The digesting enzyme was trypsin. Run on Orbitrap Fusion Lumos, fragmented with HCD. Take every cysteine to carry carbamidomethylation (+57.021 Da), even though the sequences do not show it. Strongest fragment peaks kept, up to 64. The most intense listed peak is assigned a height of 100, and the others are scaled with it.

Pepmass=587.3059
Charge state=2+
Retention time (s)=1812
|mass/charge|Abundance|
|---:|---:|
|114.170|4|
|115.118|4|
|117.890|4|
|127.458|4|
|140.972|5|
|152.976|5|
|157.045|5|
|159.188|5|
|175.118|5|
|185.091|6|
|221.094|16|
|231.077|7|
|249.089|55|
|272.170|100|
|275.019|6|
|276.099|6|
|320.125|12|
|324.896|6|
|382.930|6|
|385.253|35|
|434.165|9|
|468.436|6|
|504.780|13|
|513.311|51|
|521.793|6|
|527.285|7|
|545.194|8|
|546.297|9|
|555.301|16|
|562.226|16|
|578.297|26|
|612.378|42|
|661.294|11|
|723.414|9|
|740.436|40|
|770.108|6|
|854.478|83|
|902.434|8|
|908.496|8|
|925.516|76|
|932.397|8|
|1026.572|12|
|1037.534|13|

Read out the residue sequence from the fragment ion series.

Taking the precursor at m/z 587.3059 with its charge of 2+, we get a neutral mass of 1172.597 Da.

y series | from C-terminus | start H2O + H+ (19.018):
y1 175.118: +156.100 = R
y2 272.170: +97.052 = P
y3 385.253: +113.083 = L/I
y4 513.311: +128.058 = Q
y5 612.378: +99.067 = V
y6 740.436: +128.058 = Q
y7 854.478: +114.042 = N
y8 925.516: +71.038 = A
Final y -> MH+: 248.09 = a gap that may be M(+15.99) + T (this step gives no order)

The b ladder begins at 1.007 (a proton) and is read from the N-terminus:
b2 249.089: +248.082 = a gap that may be M(+15.99) + T (this step gives no order)
b3 320.125: +71.036 = A
b4 434.165: +114.040 = N
b5 562.226: +128.061 = Q
b6 661.294: +99.068 = V
b8 902.434: +241.140 = a gap that may be L/I + Q (this step gives no order)
From: last b ion; to: whole peptide (MH+ - H2O); difference: 253.16 = a gap that may be P + R (this step gives no order)

Putting the steps together: [248.082 Da]ANQVQLPR. This is not a full sequence. Leu and Ile weigh the same, so both are written L.

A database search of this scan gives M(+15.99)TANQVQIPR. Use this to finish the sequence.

M(+15.99)T accounts for the 248.082 gap (calc. 248.083).
Calculated mass 1172.597 Da; observed 1172.597 Da.

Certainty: high, 99%
Peak labels: 272.170 -> y2, 854.478 -> y7, 925.516 -> y8, 249.089 -> b2, 513.311 -> y4, 612.378 -> y5, 740.436 -> y6, 385.253 -> y3, 578.297 -> p-H2O 2+, 221.094 -> a2, 555.301 -> p-CH4SO 2+, 562.226 -> b5, 504.780 -> y9-H2O 2+, 320.125 -> b3, 661.294 -> b6, 723.414 -> y6-NH3, 434.165 -> b4, 908.496 -> y8-NH3, 545.194 -> b5-NH3, 902.434 -> b8, 231.077 -> b2-H2O, 185.091 -> b2-CH4SO, 175.118 -> y1